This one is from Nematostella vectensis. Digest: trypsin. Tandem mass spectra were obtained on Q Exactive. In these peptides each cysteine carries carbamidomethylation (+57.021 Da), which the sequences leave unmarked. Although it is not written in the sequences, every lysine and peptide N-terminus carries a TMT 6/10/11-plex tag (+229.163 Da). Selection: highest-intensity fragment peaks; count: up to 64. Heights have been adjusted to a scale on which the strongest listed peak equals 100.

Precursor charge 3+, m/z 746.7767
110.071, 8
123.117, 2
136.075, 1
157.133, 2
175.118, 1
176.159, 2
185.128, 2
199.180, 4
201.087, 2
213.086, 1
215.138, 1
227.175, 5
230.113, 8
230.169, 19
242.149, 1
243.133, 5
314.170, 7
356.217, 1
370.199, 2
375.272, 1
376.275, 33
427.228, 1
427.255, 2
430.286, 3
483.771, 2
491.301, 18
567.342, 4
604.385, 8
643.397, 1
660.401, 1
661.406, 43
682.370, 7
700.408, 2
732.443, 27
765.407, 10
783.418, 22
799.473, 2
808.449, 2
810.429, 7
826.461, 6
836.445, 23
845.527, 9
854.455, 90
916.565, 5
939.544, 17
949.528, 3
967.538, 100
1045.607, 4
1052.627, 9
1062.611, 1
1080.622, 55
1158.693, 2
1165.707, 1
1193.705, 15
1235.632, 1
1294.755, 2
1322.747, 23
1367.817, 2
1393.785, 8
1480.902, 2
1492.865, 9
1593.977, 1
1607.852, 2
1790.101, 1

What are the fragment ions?
110.071 = Imm-H; 157.133 = internal-AL-CO; 185.128 = internal-AL; 199.180 = internal-LL-CO; 201.087 = internal-EA; 215.138 = internal-LE-CO; 227.175 = internal-LL; 230.169 = whole tag; 242.149 = internal-IAG; 243.133 = internal-LE; 314.170 = internal-LEA; 356.217 = internal-LLE; 376.275 = y(1); 427.255 = internal-LLEA; 430.286 = b(2); 491.301 = y(2); 567.342 = b(3); 604.385 = y(3); 643.397 = y(4)-H2O; 661.406 = y(4); 682.370 = b(4); 732.443 = y(5); 765.407 = b(5)-H2O; 783.418 = b(5); 826.461 = a(6); 836.445 = b(6)-H2O; 845.527 = y(6); 854.455 = b(6); 916.565 = y(7); 939.544 = a(7); 949.528 = b(7)-H2O; 967.538 = b(7); 1045.607 = y(8); 1052.627 = a(8); 1062.611 = b(8)-H2O; 1080.622 = b(8); 1158.693 = y(9); 1165.707 = a(9); 1193.705 = b(9); 1294.755 = a(10); 1322.747 = b(10); 1393.785 = b(11)

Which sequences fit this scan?
TVHDTALLLEAIAGLDK
Match probability: 99%

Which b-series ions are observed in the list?
b2, b3, b4, b5, b6, b7, b8, b9, b10 and b11.

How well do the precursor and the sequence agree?
That is an error of +2.0 ppm, since the calculated m/z is 746.7752.

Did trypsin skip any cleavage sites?
Zero.

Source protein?
Amidase domain-containing protein (NEMVEDRAFT_v1g114332, A7SDJ6), residues 241 to 257.